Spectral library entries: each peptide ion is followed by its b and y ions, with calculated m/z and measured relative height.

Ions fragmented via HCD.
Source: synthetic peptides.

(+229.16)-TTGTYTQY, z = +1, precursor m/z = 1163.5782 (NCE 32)
310.140	3	y(2)
331.218	39	b(1)
411.187	3	y(3)
432.266	34	b(2)
489.287	34	b(3)
590.335	100	b(4)
753.398	82	b(5)
833.368	2	y(7)
854.446	63	b(6)
982.504	42	b(7)

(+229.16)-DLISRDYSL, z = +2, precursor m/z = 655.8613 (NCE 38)
132.102	11	y(1)
219.134	30	y(2)
345.197	65	b(1)
407.753	20	b(5)++
458.281	39	b(2)
465.266	100	b(6)++
546.798	12	b(7)++
571.365	62	b(3)
590.314	32	b(8)++
653.325	4	y(5)
658.397	22	b(4)
740.357	15	y(6)
853.441	26	y(7)
966.525	46	y(8)

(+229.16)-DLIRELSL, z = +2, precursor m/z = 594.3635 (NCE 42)
132.102	23	y(1)
219.134	42	y(2)
345.197	66	b(1)
364.237	51	b(4)++
428.758	41	b(5)++
458.281	100	b(2)
485.300	20	b(6)++
528.816	26	b(7)++
571.365	70	b(3)
617.362	14	y(5)
730.446	35	y(6)
843.530	68	y(7)
969.593	3	b(6)

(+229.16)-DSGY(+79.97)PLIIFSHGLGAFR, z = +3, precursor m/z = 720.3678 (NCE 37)
175.119	12	y(1)
322.187	3	y(2)
345.197	12	b(1)
379.209	30	y(7)++
393.224	2	y(3)
422.725	13	y(8)++
432.229	5	b(2)
450.246	12	y(4)
489.251	17	b(3)
496.259	14	y(9)++
552.801	8	y(10)++
563.330	9	y(5)
609.343	2	y(11)++
620.352	52	y(6)
732.280	100	b(4)
757.410	25	y(7)
798.887	2	b(12)++
829.333	4	b(5)
844.442	38	y(8)
883.939	1	b(14)++
942.417	65	b(6)
991.511	43	y(9)
1055.501	24	b(7)
1104.595	26	y(10)
1168.585	6	b(8)
1217.679	6	y(11)
1427.816	2	y(13)

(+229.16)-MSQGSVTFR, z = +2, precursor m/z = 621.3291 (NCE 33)
175.119	100	y(1)
322.187	9	y(2)
361.211	41	b(1)
423.235	6	y(3)
448.243	17	b(2)
522.303	4	y(4)
576.301	14	b(3)
609.336	5	y(5)
633.323	11	b(4)
666.357	16	y(6)
720.355	33	b(5)
794.416	10	y(7)
819.423	36	b(6)
881.448	43	y(8)
920.471	36	b(7)
1067.539	16	b(8)

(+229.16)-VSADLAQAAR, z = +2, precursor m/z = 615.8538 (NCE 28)
175.119	36	y(1)
246.156	2	y(2)
317.193	4	y(3)
329.239	45	b(1)
416.271	9	b(2)
487.308	6	b(3)
516.289	4	y(5)
602.335	100	b(4)
629.373	100	y(6)
715.419	15	b(5)
744.400	6	y(7)
786.456	15	b(6)
815.437	8	y(8)
902.469	38	y(9)
914.514	13	b(7)
985.552	8	b(8)
1056.589	13	b(9)

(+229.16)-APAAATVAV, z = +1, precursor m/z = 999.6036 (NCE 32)
189.123	1	y(2)
301.207	100	b(1)
398.260	9	b(2)
469.297	35	b(3)
540.334	64	b(4)
611.371	62	b(5)
699.404	15	y(8)
712.419	74	b(6)
811.488	46	b(7)
882.525	28	b(8)

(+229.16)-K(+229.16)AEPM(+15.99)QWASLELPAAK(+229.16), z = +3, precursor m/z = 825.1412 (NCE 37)
308.205	8	y(4)++
329.736	1	b(2)++
376.276	18	y(1)
394.258	14	b(3)++
442.784	6	b(4)++
447.313	21	y(2)
516.302	8	b(5)++
518.350	15	y(3)
580.331	24	b(6)++
587.428	7	b(1)
615.403	100	y(4)
658.465	5	b(2)
673.371	14	b(7)++
708.889	16	b(8)++
728.487	17	y(5)
752.405	13	b(9)++
787.508	19	b(3)
808.947	2	b(10)++
857.529	11	y(6)
873.468	6	b(11)++
884.561	1	b(4)
970.613	4	y(7)
1031.596	2	b(5)
1057.646	8	y(8)
1128.683	6	y(9)
1159.655	2	b(6)

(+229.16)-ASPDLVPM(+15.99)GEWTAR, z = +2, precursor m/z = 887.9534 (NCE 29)
175.119	22	y(1)
301.207	37	b(1)
388.239	66	b(2)
533.283	23	y(4)
600.319	90	b(4)
713.403	30	b(5)
812.472	100	b(6)
963.435	50	y(8)
1062.504	5	y(9)
1175.588	46	y(10)
1242.624	12	b(10)
1387.667	29	y(12)
1474.699	25	y(13)
1600.788	5	b(13)

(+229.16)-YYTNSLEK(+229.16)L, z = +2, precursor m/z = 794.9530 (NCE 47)
366.247	7	y(4)++
393.234	100	b(1)
489.360	24	y(2)
556.297	37	b(2)
618.402	13	y(3)
657.345	16	b(3)
731.486	5	y(4)
771.387	20	b(4)
818.518	4	y(5)
858.419	16	b(5)
932.561	2	y(6)
971.504	4	b(6)
1033.609	2	y(7)
1100.546	3	b(7)

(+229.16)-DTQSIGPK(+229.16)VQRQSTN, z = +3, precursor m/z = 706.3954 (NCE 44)
133.061	26	y(1)
234.108	9	y(2)
345.197	100	b(1)
446.245	43	b(2)
574.303	67	b(3)
605.300	5	y(5)
643.873	14	y(9)++
661.335	94	b(4)
672.383	8	y(10)++
692.914	7	b(9)++
728.925	2	y(11)++
733.359	5	y(6)
756.943	9	b(10)++
774.419	21	b(5)
831.441	23	b(6)
832.427	14	y(7)
928.494	4	b(7)
1343.759	4	y(10)

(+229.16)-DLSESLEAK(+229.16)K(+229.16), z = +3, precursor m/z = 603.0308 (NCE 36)
345.197	83	b(1)
367.270	13	y(2)++
376.276	53	y(1)
402.789	100	y(3)++
458.281	27	b(2)
467.310	24	y(4)++
523.852	17	y(5)++
545.313	19	b(3)
567.368	55	y(6)++
631.890	17	y(7)++
674.356	32	b(4)
675.406	44	y(8)++
716.408	26	b(9)++
731.948	58	y(9)++
733.534	9	y(2)
761.388	25	b(5)
804.571	13	y(3)
874.472	14	b(6)
933.613	11	y(4)
1003.515	28	b(7)
1074.552	8	b(8)
1133.729	4	y(6)
1262.772	2	y(7)
1349.804	2	y(8)

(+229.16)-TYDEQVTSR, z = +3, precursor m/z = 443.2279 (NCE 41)
175.119	100	y(1)
262.151	41	y(2)
363.199	73	y(3)
462.267	63	y(4)
494.281	87	b(2)
590.326	36	y(5)
609.308	76	b(3)
738.351	12	b(4)